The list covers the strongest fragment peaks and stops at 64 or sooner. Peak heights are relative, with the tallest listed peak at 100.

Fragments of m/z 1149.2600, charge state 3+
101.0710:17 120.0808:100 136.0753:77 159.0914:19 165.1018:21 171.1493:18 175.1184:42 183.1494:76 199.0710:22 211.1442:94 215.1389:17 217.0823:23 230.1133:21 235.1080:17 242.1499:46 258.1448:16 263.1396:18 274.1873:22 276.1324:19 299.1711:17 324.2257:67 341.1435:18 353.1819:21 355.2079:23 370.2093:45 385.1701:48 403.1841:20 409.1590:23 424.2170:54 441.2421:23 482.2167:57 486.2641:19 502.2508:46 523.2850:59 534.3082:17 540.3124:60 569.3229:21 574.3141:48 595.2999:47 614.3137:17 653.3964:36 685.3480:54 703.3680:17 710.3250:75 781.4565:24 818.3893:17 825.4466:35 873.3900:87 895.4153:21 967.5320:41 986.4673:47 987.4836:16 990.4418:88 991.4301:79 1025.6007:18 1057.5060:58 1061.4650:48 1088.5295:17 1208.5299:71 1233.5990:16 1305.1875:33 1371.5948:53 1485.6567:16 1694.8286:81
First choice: QLQAVLQWVAASELNVPILYFAGDDEGIQEK isolated at M+1
Probability correct: 80%
Other contenders: QLQAVLQWVAASELN(+0.98)VPILYFAGDDEGIQEK 5%
Deamidation and a 13C precursor both add about 1 Da.
Protein: A-kinase anchor protein 3 (AKAP3, O75969)
Organism: Homo sapiens
Matched peaks for the leading candidate: a1 = 101.0710, immonium F = 120.0808, immonium Y = 136.0753, immonium W = 159.0914, int(PI-CO) = 183.1494, int(SE-H2O) = 199.0710, int(PI) = 211.1442, int(SE) = 217.0823, int(AAS) = 230.1133, b2 = 242.1499, y2-H2O = 258.1448, int(FAG) = 276.1324, int(QAV) = 299.1711, int(PIL) = 324.2257, b3-NH3 = 353.1819, b3 = 370.2093, b4-NH3 = 424.2170, b4 = 441.2421, b5-NH3 = 523.2850, b5 = 540.3124, y5 = 574.3141, b6 = 653.3964, y6-H2O = 685.3480, y6 = 703.3680, b7 = 781.4565, y7 = 818.3893, b8 = 967.5320, y9 = 990.4418, y10 = 1061.4650, y11 = 1208.5299, y12 = 1371.5948, y15 = 1694.8286

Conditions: Source organism: Homo sapiens. The sample: material: ejaculated spermatozoa. Digestion enzyme: trypsin. Fragmentation used: HCD.